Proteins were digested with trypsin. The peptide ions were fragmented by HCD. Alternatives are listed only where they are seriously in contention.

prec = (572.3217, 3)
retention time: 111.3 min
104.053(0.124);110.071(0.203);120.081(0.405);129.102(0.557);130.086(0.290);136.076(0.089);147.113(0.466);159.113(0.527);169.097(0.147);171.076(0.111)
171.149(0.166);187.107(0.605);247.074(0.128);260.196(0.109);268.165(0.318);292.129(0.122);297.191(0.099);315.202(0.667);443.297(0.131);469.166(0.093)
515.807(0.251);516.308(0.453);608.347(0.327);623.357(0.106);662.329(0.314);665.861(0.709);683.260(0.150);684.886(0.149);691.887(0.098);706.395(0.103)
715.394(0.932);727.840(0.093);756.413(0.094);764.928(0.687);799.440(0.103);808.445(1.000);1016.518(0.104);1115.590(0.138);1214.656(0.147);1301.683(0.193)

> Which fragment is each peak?
147.11 [y1+ +K], 315.20 [y3+ +PA], 443.30 [y4+ +K], 608.35 [y10++], 665.86 [y11++ +D], 715.39 [y12++ +V], 764.93 [y13++ +V], 808.45 [y14++ +S], 187.11 [b2+ +VS], 129.10 [y1-H2O+], 130.09 [y1-NH3+], 297.19 [y3-H2O+], 706.40 [y12-H2O++], 756.41 [y13-NH3++], 799.44 [y14-H2O++], 169.10 [b2-H2O+], 268.17 [b3-H2O+], 159.11 [a2+]

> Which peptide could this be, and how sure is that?
VSVVDLTC[+57.0215]RLEKPAK
Match confidence: confident
Runners-up: none

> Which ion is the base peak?
m/z 808.445 is due to y14++, that is, the last 14 residues (SVVDLTCRLEKPAK), charge 2+.